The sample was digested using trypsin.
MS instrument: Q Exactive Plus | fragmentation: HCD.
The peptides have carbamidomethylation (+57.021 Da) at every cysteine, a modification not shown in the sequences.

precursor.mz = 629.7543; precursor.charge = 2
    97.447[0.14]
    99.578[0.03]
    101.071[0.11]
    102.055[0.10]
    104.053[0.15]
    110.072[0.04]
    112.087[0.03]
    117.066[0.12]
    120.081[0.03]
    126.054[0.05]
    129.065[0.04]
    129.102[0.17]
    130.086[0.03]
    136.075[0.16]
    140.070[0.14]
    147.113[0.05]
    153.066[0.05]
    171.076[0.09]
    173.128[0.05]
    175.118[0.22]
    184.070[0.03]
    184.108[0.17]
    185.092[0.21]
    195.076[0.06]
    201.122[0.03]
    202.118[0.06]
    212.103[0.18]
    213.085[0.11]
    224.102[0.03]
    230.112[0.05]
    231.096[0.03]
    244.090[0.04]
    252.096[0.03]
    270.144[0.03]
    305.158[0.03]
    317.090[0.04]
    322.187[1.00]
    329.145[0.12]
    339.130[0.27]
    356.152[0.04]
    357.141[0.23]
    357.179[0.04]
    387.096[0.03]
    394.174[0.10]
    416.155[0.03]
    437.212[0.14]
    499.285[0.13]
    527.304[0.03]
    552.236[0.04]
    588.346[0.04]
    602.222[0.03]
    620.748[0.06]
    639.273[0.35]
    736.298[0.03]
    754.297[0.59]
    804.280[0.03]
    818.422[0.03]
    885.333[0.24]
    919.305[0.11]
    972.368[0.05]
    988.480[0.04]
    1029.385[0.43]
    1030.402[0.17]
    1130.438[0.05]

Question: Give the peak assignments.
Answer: y1 +R 175.118; y2 +F 322.187; y3 +D 437.212; y4 +D 552.236; y5 +S 639.273; y6 +D 754.297; y7 +M 885.333; y8 +S 972.368; y9 +G 1029.385; y10 +T 1130.438; b2 +QT 230.112; y2-NH3 305.158; b2-H2O 212.103; b2-NH3 213.085; b4-H2O 356.152; b4-NH3 357.141; b6-H2O 602.222; b8-H2O 804.280; b9-H2O 919.305; a1 101.071; a2 202.118; precursor-H2O^2 620.748; imm M 104.053; imm R-NH3 112.087; imm F 120.081

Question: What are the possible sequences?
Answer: QTGSMDSDDFR
Est. probability: 99%

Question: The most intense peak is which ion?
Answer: m/z 322.187 corresponds to y2, i.e. the last 2 residues (FR), charge 1+.

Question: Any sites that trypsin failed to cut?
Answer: None present.

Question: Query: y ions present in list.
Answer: y1, y2, y3, y4, y5, y6, y7, y8, y9 and y10.